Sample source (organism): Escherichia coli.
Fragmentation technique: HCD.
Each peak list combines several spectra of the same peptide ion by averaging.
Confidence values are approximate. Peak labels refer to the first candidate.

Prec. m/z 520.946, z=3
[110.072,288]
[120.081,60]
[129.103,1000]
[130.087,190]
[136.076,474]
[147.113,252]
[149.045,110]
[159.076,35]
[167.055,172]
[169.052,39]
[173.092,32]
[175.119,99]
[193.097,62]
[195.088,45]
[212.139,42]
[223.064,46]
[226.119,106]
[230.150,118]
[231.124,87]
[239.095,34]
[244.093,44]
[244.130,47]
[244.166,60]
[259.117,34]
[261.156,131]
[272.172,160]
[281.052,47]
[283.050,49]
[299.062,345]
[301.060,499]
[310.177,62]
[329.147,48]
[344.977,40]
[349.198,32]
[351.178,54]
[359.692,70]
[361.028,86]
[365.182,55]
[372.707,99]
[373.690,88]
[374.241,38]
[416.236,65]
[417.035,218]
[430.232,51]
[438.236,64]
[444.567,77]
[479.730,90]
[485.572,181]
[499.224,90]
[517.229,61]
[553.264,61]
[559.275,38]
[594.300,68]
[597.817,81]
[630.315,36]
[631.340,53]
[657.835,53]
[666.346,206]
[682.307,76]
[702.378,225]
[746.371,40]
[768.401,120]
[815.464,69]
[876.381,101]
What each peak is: imm. H = 110.072, y1-H2O = 129.103, y1-NH3 = 130.087, y1 = 147.113, b2-H2O = 212.139, b2 = 230.150, y2-NH3 = 244.130, y2 = 261.156, internal-AEQ = 329.147, b3-H2O = 349.198, b7^2+ = 373.690, y3 = 374.241, b8^2+ = 430.232, y12^3+ = 444.567, b11^2+ = 594.300, y11^2+ = 597.817, y5 = 631.340, y12-NH3^2+ = 657.835, y12^2+ = 666.346, y6 = 702.378, b7 = 746.371, y7 = 815.464
Possible identities:
#1 TKHGANHLAEQLNK [99%]
Formula: C66H109N23O21
Theoretical neutral mass: 1559.8168 Da
Explained intensity: 43%
Bond coverage: 8 of 13
Source protein: ATP-dependent RNA helicase RhlE (rhlE, P25888)
Position in protein: 254-267
Organism: Escherichia coli
Order not fixed by the main ion series: T1-K2, G4-H7, E10-Q11